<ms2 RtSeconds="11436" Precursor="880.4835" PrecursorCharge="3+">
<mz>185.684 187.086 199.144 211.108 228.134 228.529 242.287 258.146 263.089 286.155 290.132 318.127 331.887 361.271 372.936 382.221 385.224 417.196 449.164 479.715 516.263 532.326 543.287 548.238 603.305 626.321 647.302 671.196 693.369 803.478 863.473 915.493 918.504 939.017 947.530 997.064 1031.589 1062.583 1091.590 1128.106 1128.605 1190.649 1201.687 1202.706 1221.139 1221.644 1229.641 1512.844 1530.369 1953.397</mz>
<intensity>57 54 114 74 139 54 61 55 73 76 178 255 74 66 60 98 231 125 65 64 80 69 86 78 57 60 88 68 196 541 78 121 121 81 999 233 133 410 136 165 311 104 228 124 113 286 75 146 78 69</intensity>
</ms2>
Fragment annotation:
532.326 → y4
803.478 → y7 +GLT
918.504 → y8 +D
1031.589 → y9 +I
1201.687 → y11 +AV
1512.844 → y14 +PVD
947.530 → y18++
997.064 → y19++ +V
1062.583 → y20++ +M
1128.106 → y21++ +M
1221.139 → y22++ +W
199.144 → b2 +VV
385.224 → b3 +W
516.263 → b4 +M
647.302 → b5 +M
939.017 → y18-NH3++
263.089 → internal MM
286.155 → internal VW
290.132 → internal WM-CO
318.127 → internal WM
382.221 → internal PAGR
417.196 → internal VWM
449.164 → internal WMM
548.238 → internal VWMM
1128.605 → y21++ isotope
1221.644 → y22++ isotope
Proposed sequence: VVWMMVPAGRPVDAVIDGLTPFLR
Probability: 90%
Chemical formula: C122H195N31O30S2
Theoretical neutral mass: 2638.4128 Da
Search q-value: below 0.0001
Taxon: Chlorobaculum tepidum

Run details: This sample is of Chlorobaculum tepidum TLS origin. The digest was prepared with trypsin. Fragmentation method: HCD.